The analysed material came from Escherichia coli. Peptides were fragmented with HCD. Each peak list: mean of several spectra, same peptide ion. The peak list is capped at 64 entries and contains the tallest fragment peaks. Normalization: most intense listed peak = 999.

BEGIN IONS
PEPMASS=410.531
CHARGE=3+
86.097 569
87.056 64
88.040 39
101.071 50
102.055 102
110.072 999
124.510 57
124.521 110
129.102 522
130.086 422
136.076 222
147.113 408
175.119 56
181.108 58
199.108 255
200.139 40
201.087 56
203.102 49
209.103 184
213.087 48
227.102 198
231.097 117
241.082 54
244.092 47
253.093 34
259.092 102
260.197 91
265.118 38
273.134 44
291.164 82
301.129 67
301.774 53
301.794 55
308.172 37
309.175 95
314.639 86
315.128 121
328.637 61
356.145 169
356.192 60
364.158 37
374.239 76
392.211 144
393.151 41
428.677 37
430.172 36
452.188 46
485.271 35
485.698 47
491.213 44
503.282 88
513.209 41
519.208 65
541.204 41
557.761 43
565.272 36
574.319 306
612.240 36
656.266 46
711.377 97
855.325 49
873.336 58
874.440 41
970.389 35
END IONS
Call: PEEYHAENLK [0.99]
Modifications: none
Share of listed intensity explained: 82%
Protein match: Trigger factor (tig, P0A850)
Stretches of unproven order: P1-E2
Labelled peaks: 147.113 [y1], 260.197 [y2], 374.239 [y3], 503.282 [y4], 574.319 [y5], 711.377 [y6], 356.192 [y6++], 874.440 [y7], 227.102 [b2], 356.145 [b3], 519.208 [b4], 656.266 [b5], 328.637 [b5++], 364.158 [b6++], 428.677 [b7++], 970.389 [b8], 485.698 [b8++], 129.102 [y1-H2O], 130.086 [y1-NH3], 485.271 [y4-H2O], 557.761 [y9-H2O++], 199.108 [a2], 491.213 [a4], 181.108 [internal HA-CO], 201.087 [internal AE], 209.103 [internal HA], 231.097 [internal EE-CO], 241.082 [internal EE-H2O], 244.092 [internal EN], 259.092 [internal EE], 273.134 [internal YH-CO], 301.129 [internal YH], 315.128 [internal AEN], 430.172 [internal EYH], 452.188 [internal HAEN], 86.097 [L/I immonium], 87.056 [N immonium], 102.055 [E immonium], 110.072 [H immonium], 136.076 [Y immonium]